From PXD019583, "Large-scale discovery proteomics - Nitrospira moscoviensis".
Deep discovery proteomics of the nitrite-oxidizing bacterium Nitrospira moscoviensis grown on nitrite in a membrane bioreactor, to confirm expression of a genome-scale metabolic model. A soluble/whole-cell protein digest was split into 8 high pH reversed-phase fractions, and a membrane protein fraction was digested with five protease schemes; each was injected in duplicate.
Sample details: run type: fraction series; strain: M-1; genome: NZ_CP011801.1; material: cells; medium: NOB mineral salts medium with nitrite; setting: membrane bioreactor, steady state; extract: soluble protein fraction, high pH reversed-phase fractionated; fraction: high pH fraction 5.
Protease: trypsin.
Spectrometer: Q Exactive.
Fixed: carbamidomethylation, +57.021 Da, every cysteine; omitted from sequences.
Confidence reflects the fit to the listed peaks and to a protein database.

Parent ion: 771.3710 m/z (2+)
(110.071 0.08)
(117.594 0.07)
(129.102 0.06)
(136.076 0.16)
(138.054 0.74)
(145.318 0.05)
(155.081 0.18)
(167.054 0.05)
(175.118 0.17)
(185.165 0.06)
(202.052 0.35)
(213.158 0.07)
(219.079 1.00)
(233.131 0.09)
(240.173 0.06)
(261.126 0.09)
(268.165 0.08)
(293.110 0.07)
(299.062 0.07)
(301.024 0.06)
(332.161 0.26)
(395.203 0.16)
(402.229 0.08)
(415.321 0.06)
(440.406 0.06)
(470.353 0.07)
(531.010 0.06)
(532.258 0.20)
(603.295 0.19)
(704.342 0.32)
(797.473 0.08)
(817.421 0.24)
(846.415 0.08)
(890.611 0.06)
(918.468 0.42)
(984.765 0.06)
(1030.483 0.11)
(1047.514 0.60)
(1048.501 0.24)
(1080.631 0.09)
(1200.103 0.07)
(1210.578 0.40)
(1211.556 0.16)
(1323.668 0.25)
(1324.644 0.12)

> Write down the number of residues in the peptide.
The peptide is 13 residues long.

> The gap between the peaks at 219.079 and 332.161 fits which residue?
Gap 113.082: leucine or isoleucine (L/I), residue mass 113.084.

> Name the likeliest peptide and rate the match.
1) AM[+15.9949]LYETLTAHGYR | confident, 99%

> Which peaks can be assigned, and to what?
175.12 = y1+; 395.20 = y3+; 532.26 = y4+; 603.30 = y5+; 704.34 = y6+; 817.42 = y7+; 918.47 = y8+; 1047.51 = y9+; 1210.58 = y10+; 1323.67 = y11+; 219.08 = b2+; 332.16 = b3+; 1030.48 = y9-NH3+; 155.08 = b2-CH4SO+; 268.17 = b3-CH4SO+; 233.13 = int M[+15.9949]L-CO; 261.13 = int M[+15.9949]L; 293.11 = int YE; 110.07 = immonium H; 136.08 = immonium Y